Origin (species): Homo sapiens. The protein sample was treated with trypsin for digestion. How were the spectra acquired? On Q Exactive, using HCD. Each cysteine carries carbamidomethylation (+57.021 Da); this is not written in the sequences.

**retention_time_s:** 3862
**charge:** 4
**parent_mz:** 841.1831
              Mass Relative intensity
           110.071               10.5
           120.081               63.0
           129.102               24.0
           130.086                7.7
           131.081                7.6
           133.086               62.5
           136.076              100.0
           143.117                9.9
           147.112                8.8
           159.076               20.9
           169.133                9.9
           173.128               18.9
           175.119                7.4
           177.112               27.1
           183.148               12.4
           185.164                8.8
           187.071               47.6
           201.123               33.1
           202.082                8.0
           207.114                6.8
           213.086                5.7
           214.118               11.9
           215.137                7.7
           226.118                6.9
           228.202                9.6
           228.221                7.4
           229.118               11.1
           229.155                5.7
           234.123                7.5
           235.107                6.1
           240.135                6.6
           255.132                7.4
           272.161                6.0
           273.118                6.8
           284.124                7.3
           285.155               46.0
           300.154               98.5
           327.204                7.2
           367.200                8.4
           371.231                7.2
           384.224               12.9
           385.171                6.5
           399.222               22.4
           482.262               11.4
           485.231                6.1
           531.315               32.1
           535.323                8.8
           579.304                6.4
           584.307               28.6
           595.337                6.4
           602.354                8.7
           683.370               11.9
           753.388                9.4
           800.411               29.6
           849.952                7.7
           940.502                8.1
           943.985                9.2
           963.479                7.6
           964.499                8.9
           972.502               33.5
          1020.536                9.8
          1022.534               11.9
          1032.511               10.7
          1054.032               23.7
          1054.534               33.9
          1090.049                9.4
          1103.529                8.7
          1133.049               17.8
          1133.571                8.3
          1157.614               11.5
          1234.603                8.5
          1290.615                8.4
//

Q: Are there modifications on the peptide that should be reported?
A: Yep: oxidation on M27.

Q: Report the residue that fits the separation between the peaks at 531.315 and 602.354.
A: A difference of 71.039 is observed; it matches alanine (A), residue mass 71.037.

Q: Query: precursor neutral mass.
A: 3360.703 Da, from (m/z − 1.00728) × 4.

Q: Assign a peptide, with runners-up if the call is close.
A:
1. DALVNAVVDSLSAYGSTVSNLQHSALM(+15.99)APSSLK (0.99)

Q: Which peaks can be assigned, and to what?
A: H immonium 110.071; y1-H2O+ 129.102; y1-NH3+ 130.086; Y immonium 136.076; y1+ 147.112; a2+ 159.076; internal-SL-CO 173.128; b2+ 187.071; internal-SL 201.123; internal-SN 202.082; internal-AY-CO 207.114; internal-VN 214.118; internal-AY 235.107; a3+ 272.161; internal-VNA 285.155; b3+ 300.154; internal-LVN 327.204; a4+ 371.231; internal-VNAV 384.224; b4+ 399.222; y5+ 531.315; y11++ 579.304; b6+ 584.307; y6+ 602.354; b7+ 683.370; y15++ 800.411; y16++ 849.952; y19-CH4SO++ 940.502; y18++ 943.985; y19-H2O++ 963.479; y19++ 972.502; y10+ 1020.536; y20++ 1054.032; y20++ 13C 1054.534; y22++ 1133.049; y11+ 1157.614; y25++ 1290.615

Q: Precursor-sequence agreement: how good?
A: Theoretical m/z = 841.1791, thus error = +4.8 ppm.